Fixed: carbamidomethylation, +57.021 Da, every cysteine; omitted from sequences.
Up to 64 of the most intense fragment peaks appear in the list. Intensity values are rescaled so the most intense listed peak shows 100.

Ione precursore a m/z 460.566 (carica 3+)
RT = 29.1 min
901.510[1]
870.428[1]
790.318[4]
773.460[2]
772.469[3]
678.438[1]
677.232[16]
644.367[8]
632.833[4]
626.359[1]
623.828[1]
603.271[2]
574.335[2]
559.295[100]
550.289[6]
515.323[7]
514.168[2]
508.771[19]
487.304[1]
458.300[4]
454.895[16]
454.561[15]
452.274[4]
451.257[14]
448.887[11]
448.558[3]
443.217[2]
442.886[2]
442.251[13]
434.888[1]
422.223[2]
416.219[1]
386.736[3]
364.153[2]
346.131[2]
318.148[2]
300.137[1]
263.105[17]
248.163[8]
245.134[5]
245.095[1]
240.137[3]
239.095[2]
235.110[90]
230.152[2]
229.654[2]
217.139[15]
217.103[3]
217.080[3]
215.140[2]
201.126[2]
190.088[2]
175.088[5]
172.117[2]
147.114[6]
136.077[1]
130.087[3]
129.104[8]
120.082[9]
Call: DFTDEKEGPITK
Confidence in the match: 0.99
Molecular formula: C60H94N14O23
Theoretical neutral mass: 1378.6616 Da
From protein: AT-rich interactive domain-containing protein 2 (ARID2, Q68CP9)
Observed mass: 1378.676 Da
Fragment matches:
  120.082 imm F
  129.104 y1-H2O
  130.087 y1-NH3
  147.114 y1
  215.140 internal-IT
  229.654 y4++
  230.152 y2-H2O
  235.110 a2
  245.095 b2-H2O
  248.163 y2
  263.105 b2
  364.153 b3
  386.736 y7++
  422.223 y11+++
  442.251 y8-H2O++
  451.257 y8++
  454.561 precursor-H2O+++
  454.895 precursor-H2O+++ isotope
  458.300 y4
  508.771 y9++
  515.323 y5
  550.289 y10-H2O++
  559.295 y10++
  623.828 y11-H2O++
  626.359 y6-H2O
  632.833 y11++
  644.367 y6
  772.469 y7
  901.510 y8

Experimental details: The sample was sourced from Homo sapiens. enzyme=trypsin. Ions fragmented via HCD.